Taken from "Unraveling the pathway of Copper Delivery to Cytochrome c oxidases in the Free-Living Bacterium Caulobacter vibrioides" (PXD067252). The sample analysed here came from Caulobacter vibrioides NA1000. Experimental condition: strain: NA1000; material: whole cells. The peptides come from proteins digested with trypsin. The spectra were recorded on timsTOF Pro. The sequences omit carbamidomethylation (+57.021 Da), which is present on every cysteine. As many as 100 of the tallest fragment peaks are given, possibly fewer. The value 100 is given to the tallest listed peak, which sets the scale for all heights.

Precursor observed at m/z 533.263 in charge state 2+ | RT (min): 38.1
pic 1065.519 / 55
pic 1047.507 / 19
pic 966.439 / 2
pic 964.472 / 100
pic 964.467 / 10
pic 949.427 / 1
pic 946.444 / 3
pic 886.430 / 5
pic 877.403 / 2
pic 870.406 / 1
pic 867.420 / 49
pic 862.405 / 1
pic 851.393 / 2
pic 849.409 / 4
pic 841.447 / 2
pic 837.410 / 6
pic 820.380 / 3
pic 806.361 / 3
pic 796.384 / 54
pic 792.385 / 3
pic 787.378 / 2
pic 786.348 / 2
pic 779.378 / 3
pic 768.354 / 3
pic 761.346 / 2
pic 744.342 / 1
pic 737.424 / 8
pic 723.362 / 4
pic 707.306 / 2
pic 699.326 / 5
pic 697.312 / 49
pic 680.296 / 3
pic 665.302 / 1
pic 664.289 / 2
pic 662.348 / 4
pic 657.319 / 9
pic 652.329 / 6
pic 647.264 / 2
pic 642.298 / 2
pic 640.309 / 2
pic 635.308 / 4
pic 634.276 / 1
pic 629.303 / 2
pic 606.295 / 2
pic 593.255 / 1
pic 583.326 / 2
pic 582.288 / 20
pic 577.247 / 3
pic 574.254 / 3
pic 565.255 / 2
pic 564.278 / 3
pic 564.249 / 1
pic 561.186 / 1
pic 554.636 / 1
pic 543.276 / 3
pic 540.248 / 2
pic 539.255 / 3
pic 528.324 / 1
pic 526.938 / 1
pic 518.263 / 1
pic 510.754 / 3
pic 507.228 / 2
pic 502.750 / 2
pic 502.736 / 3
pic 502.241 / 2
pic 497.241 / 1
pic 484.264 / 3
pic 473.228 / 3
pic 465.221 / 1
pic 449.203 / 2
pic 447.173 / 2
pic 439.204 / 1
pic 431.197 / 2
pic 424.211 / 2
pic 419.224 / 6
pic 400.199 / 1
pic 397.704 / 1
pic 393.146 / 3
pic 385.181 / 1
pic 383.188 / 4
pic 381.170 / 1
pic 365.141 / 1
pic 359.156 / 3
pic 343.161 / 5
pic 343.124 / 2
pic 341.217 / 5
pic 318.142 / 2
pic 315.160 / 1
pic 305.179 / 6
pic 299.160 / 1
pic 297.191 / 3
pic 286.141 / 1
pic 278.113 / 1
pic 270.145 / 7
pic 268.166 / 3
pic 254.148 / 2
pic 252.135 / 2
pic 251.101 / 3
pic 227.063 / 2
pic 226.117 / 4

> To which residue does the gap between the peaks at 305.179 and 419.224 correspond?
Gap: 114.045 | Match: asparagine (N) | Residue mass: 114.043

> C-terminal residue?
That is lysine (K).

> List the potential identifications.
TPAVDYNTGK 0.99

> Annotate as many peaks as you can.
y3 (305.18); y4 (419.22); y5 (582.29); y6 (697.31); y7 (796.38); y8 (867.42); y9 (964.47); b3 (270.15); b7 (761.35); y5-H2O (564.28); y8-H2O (849.41); b3-H2O (252.14); p (1065.52); int. PAV (268.17); int. YN (278.11); int. AVD (286.14); int. AVDY (449.20)

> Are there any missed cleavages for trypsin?
No, none.

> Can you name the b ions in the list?
b3 and b7.